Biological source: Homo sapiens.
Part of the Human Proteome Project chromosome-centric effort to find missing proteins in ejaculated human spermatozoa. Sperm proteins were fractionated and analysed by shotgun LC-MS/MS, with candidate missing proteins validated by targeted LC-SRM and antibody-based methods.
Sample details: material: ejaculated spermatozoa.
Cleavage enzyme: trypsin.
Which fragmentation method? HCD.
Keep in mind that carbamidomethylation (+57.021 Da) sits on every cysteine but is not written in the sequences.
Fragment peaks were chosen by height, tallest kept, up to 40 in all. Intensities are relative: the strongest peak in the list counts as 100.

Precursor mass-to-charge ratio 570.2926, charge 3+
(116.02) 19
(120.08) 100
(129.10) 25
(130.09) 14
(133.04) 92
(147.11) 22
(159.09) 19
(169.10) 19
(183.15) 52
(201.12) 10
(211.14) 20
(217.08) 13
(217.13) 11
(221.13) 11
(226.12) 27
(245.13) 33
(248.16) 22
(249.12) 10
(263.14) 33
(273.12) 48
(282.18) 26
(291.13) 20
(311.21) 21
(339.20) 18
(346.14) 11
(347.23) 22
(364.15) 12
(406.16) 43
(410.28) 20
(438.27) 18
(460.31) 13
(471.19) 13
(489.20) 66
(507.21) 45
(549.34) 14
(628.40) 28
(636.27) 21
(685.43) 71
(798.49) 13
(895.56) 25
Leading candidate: [Acetyl]-TFDTFCPLGPALVTK
Match confidence: very high
PTMs: acetylation on the N-terminus; Elemental formula: C79H121N17O23S; Precursor mass error: +1.0 ppm; Bond coverage: 10 of 14; Neutral mass: 1707.856 Da
Annotation: 147.11 = y1 +K, 248.16 = y2 +T, 347.23 = y3 +V, 460.31 = y4 +L, 628.40 = y6 +PA, 685.43 = y7 +G, 895.56 = y9 +PL, 291.13 = b2 +[Acetyl]-TF, 406.16 = b3 +D, 507.21 = b4 +T, 129.10 = y1-H2O, 130.09 = y1-NH3, 273.12 = b2-H2O, 489.20 = b4-H2O, 636.27 = b5-H2O, 263.14 = a2, 169.10 = int(PA), 183.15 = int(PL-CO), 201.12 = int(VT), 211.14 = int(PL), 217.08 = int(DT), 221.13 = int(TF-CO), 226.12 = int(GPA), 249.12 = int(TF), 282.18 = int(PAL), 339.20 = int(LGPA), 346.14 = int(FDT-H2O), 364.15 = int(FDT), 549.34 = int(PLGPAL), 120.08 = imm(F), 133.04 = imm(C(cam))